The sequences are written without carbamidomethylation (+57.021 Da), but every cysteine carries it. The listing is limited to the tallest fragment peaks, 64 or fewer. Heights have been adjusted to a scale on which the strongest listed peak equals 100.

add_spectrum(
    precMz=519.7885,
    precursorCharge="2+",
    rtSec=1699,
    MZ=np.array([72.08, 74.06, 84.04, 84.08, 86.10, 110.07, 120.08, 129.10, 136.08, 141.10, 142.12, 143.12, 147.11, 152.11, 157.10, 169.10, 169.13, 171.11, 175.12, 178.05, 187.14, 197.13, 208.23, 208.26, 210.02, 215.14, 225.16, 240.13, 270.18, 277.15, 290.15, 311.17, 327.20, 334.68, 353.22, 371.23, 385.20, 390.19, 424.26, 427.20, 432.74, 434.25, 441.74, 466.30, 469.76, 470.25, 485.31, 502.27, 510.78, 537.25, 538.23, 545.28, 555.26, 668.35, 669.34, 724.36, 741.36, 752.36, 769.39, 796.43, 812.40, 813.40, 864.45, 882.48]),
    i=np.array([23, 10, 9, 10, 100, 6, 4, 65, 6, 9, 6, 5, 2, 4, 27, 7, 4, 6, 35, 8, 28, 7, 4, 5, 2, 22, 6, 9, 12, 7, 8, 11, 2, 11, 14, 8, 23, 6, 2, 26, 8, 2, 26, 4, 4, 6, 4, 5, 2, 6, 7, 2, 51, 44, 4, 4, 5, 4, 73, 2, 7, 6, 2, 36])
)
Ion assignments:
72.08  Imm-V
74.06  Imm-T
84.04  Imm-Q-NH3
86.10  Imm-L/I
110.07  Imm-H
129.10  a(2)
157.10  b(2)
175.12  y(1)
187.14  int. LT-CO
197.13  int. LT-H2O
215.14  int. LT
270.18  b(3)
290.15  y(2)
334.68  y(5)^2+
353.22  b(4)-H2O
371.23  b(4)
385.20  y(6)^2+
427.20  y(3)
432.74  b(8)^2+
441.74  y(7)^2+
466.30  b(5)-H2O
510.78  prec-H2O^2+
537.25  y(4)-H2O
538.23  y(4)-NH3
555.26  y(4)
668.35  y(5)
752.36  y(6)-NH3
769.39  y(6)
864.45  b(8)
882.48  y(7)
Proposed sequence: GVLTIQHDR
Certainty: high
Modifications: none
Elemental formula: C44H75N15O14
Precursor error: +0.6 ppm
Share of listed intensity explained: 80%
Bonds covered: 7 of 8
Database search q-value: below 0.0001
Source protein: DNA gyrase subunit A (gyrA, A0A9R0NQ08)
Taxon: Amycolatopsis mediterranei

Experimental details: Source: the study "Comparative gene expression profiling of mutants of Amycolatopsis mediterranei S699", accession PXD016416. Sample: Amycolatopsis mediterranei S699. Proteome profiling compares wild type Amycolatopsis mediterranei S699 with the mutant DCO#34, which produces 24-desmethylrifamycin B, at 42 h and 96 h of growth to study how rifamycin and its analog are made. A strain that does not produce the analog serves as negative control. Sample details: material: cells. The peptides come from proteins digested with trypsin. Spectrometer: Q Exactive.